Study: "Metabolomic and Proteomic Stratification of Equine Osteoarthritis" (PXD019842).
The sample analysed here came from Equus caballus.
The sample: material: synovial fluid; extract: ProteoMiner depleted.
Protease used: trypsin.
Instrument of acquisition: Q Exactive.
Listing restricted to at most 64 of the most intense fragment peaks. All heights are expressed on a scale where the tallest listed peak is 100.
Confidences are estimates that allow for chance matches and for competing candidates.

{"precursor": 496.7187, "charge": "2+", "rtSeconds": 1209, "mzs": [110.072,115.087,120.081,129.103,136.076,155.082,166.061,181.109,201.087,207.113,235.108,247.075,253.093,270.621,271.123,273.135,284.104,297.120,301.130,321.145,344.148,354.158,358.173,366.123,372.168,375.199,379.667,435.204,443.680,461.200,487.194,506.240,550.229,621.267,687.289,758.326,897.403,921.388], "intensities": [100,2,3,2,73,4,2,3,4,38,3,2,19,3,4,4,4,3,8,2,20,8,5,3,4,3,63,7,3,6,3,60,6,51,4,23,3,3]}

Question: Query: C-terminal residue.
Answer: A, alanine.

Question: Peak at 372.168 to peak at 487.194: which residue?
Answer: A residue mass of 115.027, that of aspartate (D), matches the observed gap of 115.026.

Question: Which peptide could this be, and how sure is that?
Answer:
  AYHDMREA [firm]

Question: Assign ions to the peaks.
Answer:
H immonium: 110.072
Y immonium: 136.076
y2-H2O: 201.087
a2: 207.113
b2: 235.108
internal-DM: 247.075
internal-HD: 253.093
internal-YH-CO: 273.135
internal-YH: 301.130
b3-H2O: 354.158
y3-NH3: 358.173
b3: 372.168
y3: 375.199
y6 2+: 379.667
b7-NH3 2+: 443.680
y7 2+: 461.200
b4: 487.194
y4: 506.240
y5: 621.267
y6: 758.326
y7: 921.388

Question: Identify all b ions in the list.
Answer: b2, b3 and b4.

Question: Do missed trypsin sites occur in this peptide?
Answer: The number of missed sites is 1: after R6.

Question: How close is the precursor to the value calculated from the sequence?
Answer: The error is +4.7 ppm relative to the theoretical m/z of 496.7164.